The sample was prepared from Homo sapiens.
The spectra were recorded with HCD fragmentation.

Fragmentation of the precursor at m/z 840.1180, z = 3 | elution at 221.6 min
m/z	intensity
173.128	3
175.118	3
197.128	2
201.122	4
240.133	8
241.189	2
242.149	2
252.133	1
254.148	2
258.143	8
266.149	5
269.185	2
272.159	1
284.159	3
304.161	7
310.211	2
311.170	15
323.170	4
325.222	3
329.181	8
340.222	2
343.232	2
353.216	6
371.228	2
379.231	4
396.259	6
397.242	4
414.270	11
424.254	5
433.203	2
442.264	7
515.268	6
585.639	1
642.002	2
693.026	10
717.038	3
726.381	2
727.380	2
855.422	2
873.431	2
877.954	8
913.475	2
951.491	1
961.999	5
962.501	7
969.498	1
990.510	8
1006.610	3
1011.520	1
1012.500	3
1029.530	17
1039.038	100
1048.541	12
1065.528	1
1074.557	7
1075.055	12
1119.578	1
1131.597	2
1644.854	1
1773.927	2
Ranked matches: {"GLSLAPGPAPTWLLDPTRLEEER": 0.99}
Modifications: none; Chemical formula: C113H180N30O35; Error: +3.7 ppm; Bond coverage: 11 of 22; Stretches of unproven order: G1-S3, P10-D15, P16-E20
What each peak is: y1 (175.118), y2 (304.161), y3 (433.203), y8 (1029.530), y8 2+ (515.268), y14 2+ (877.954), y15 2+ (913.475), y16 2+ (961.999), y17 2+ (990.510), y18 2+ (1039.038), y19 2+ (1074.557), b3 (258.143), b4 (371.228), b5 (442.264), y8-H2O (1011.520), y8-NH3 (1012.500), b3-H2O (240.133), b4-H2O (353.216), b5-H2O (424.254), a4 (343.232), a5 (414.270), int. LS-CO (173.128), int. LS (201.122), int. PGP (252.133), int. SLA-H2O (254.148), int. PAP (266.149), int. SLA (272.159), int. APGP (323.170), int. PTWLLD (726.381), y16 2+ isotope (962.501), y19 2+ isotope (1075.055)